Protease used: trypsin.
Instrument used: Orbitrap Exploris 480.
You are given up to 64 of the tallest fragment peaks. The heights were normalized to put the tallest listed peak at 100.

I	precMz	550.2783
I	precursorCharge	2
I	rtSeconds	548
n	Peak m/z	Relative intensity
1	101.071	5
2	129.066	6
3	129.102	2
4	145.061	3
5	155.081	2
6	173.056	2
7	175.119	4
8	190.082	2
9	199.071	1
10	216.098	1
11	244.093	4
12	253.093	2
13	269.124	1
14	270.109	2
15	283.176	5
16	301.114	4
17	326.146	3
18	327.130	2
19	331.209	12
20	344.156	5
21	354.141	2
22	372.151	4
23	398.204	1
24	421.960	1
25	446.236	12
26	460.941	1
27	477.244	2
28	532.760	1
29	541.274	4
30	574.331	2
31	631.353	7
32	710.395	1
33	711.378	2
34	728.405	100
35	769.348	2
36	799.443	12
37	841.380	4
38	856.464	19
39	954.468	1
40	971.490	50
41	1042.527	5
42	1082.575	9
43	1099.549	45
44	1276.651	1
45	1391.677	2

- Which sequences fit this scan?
  GADGAPGKDGVR
P(correct): 99%

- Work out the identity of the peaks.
  101.071 -> a2 | 129.066 -> b2 | 145.061 -> internal-DG-CO | 155.081 -> internal-PG | 173.056 -> internal-DG | 175.119 -> y1 | 216.098 -> a3 | 244.093 -> b3 | 283.176 -> internal-PGK | 301.114 -> b4 | 331.209 -> y3 | 344.156 -> a5 | 354.141 -> b5-H2O | 372.151 -> b5 | 398.204 -> internal-PGKD | 446.236 -> y4 | 477.244 -> y10-H2O(2+) | 541.274 -> precursor-H2O(2+) | 574.331 -> y5 | 631.353 -> y6 | 710.395 -> y7-H2O | 711.378 -> y7-NH3 | 728.405 -> y7 | 769.348 -> b9 | 799.443 -> y8 | 856.464 -> y9 | 954.468 -> y10-NH3 | 971.490 -> y10 | 1042.527 -> y11 | 1099.549 -> precursor

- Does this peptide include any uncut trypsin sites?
  1: after K8.

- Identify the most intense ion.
  That's y7 at m/z 728.405, in other words the last 7 residues (PGKDGVR), charge 1+.

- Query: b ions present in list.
  b2, b3, b4, b5 and b9.

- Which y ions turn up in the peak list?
  y1, y3, y4, y5, y6, y7, y8, y9, y10 and y11.